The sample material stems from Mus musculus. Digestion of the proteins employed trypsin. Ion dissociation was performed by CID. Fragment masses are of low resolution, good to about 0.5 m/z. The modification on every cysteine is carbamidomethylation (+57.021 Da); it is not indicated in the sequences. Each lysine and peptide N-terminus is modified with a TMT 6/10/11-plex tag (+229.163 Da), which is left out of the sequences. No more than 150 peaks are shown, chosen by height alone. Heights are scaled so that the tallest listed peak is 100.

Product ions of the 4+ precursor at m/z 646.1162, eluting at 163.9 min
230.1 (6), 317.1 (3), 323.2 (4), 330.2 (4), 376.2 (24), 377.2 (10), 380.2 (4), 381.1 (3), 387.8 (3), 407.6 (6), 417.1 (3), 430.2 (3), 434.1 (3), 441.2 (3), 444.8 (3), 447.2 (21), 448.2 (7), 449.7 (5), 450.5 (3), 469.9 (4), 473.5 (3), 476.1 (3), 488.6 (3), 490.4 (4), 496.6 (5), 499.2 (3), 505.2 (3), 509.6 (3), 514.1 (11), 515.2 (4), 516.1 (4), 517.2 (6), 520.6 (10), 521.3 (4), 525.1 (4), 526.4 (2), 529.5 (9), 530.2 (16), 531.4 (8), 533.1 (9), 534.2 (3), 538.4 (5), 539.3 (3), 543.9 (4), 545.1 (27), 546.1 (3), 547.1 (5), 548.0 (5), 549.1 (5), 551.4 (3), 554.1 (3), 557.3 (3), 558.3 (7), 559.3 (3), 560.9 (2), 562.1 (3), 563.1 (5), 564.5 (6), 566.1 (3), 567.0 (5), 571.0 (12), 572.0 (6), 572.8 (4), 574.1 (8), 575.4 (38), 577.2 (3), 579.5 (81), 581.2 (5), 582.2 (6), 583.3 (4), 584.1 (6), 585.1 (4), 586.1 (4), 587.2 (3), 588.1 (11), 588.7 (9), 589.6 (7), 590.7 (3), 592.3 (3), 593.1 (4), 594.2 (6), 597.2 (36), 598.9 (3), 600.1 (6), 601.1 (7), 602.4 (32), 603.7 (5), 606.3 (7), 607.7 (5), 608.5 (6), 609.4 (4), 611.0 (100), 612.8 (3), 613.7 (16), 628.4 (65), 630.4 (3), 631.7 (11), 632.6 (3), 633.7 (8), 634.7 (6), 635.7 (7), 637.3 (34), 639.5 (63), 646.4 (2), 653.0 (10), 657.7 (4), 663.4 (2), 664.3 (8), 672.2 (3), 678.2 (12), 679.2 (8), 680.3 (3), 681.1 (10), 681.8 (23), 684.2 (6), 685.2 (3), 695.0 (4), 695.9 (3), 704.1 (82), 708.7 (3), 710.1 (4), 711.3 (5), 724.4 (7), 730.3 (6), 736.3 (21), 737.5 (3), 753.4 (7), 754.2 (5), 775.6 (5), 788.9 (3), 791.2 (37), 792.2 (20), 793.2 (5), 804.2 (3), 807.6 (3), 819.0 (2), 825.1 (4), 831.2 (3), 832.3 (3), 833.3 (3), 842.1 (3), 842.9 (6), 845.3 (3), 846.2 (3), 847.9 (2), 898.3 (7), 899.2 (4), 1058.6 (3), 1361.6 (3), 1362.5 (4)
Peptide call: S(ph)PALLPSTVEGPPGAPLLQAK
Posterior probability: 0.60
Other contenders: SPALLPS(ph)TVEGPPGAPLLQAK, probability 0.20; SPALLPST(ph)VEGPPGAPLLQAK, probability 0.20
The doubt is over which residue is modified.
Protein: 182 kDa tankyrase-1-binding protein (Tnks1bp1, P58871)
Protein positions: 568-588
Organism: Mus musculus
Peak identities under the best match:
m/z 376.2: y1
m/z 447.2: y2
m/z 575.4: y3
m/z 514.1: y8++
m/z 611.0: y10++
m/z 639.5: y11++
m/z 704.1: y12++
m/z 678.2: b4
m/z 791.2: b5
m/z 653.0: b10++
m/z 1361.6: b11
m/z 681.8: b11++
m/z 448.2: y2 iso1
m/z 792.2: b5 iso1